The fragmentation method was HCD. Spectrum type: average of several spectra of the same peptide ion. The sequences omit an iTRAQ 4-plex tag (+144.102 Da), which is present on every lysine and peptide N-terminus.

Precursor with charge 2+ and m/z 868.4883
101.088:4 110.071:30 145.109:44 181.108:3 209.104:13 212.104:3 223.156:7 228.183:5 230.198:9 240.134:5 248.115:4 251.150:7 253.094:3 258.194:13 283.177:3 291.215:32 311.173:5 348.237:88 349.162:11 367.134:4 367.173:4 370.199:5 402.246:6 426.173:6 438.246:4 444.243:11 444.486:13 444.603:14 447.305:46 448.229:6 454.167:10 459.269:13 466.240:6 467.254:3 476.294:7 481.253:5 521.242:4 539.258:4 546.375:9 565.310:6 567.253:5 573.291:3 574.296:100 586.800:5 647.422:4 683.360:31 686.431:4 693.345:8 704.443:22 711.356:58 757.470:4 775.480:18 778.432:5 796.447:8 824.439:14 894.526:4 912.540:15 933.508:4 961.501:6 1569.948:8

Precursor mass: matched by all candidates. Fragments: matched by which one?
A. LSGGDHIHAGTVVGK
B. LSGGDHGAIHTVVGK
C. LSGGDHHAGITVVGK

Answer: A
Matched fragment ions of the b and y series: 16 for A, 10 for B and 10 for C.

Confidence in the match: 99%
Marked peaks: 291.22 is y1, 348.24 is y2, 447.31 is y3, 546.38 is y4, 647.42 is y5, 704.44 is y6, 775.48 is y7, 912.54 is y8, 258.19 is b1, 402.25 is b3, 459.27 is b4, 574.30 is b5, 711.36 is b6, 824.44 is b7, 961.50 is b8, 481.25 is b8++, 686.43 is y6-H2O, 757.47 is y7-H2O, 894.53 is y8-H2O, 693.35 is b6-H2O, 586.80 is b11-H2O++, 230.20 is a1, 683.36 is a6, 796.45 is a7, 933.51 is a8, 181.11 is int(HA-CO), 209.10 is int(HA), 223.16 is int(HI-CO), 251.15 is int(HI), 253.09 is int(DH), 367.13 is int(GGDH), 367.17 is int(HAGT), 110.07 is Imm-H, 145.11 is whole tag